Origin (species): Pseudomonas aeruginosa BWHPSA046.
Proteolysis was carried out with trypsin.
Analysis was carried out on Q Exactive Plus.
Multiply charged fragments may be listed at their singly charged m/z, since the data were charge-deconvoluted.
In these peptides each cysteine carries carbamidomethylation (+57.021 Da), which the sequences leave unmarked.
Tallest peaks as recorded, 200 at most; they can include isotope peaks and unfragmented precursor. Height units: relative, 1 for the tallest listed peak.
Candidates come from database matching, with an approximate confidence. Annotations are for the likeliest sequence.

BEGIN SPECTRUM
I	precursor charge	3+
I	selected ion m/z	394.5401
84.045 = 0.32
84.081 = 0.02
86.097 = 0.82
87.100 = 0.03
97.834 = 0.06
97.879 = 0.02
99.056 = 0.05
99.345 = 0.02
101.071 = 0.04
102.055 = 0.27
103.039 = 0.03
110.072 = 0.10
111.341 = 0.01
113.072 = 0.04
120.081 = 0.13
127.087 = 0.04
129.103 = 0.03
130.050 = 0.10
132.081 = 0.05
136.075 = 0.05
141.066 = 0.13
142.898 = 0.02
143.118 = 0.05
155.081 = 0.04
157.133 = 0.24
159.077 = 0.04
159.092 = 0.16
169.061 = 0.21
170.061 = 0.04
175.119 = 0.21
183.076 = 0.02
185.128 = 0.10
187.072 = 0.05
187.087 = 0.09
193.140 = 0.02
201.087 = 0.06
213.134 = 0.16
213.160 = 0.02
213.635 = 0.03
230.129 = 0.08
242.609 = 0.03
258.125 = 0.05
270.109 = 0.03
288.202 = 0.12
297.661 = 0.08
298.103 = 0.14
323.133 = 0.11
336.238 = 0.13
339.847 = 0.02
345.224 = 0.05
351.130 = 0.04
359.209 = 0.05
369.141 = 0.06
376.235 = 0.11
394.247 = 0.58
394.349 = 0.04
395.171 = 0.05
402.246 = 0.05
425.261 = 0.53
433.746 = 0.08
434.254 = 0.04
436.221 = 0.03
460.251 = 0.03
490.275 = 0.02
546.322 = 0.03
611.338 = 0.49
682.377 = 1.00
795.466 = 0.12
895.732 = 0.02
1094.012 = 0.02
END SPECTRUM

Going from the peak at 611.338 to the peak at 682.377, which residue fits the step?
With a residue mass of 71.037, alanine (A) matches the gap of 71.039.

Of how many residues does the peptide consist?
10 residues long.

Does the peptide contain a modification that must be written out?
No, none to report.

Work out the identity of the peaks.
175.119 → y1
288.202 → y2
425.261 → y3
213.134 → y3++
611.338 → y4
682.377 → y5
795.466 → y6
187.072 → b2
297.661 → y4-NH3++
169.061 → b2-H2O
298.103 → b3-H2O
369.141 → b4-H2O
102.055 → a1
159.077 → a2
157.133 → int AI-CO
183.076 → int EA-H2O
185.128 → int AI
201.087 → int EA
230.129 → int AW-CO
258.125 → int AW
84.045 → E-H2O immonium
86.097 → L/I immonium
110.072 → H immonium
159.092 → W immonium
87.100 → L/I immonium isotope
213.635 → y3++ isotope

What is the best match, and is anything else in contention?
EGEAIAWHLR, very high, 99%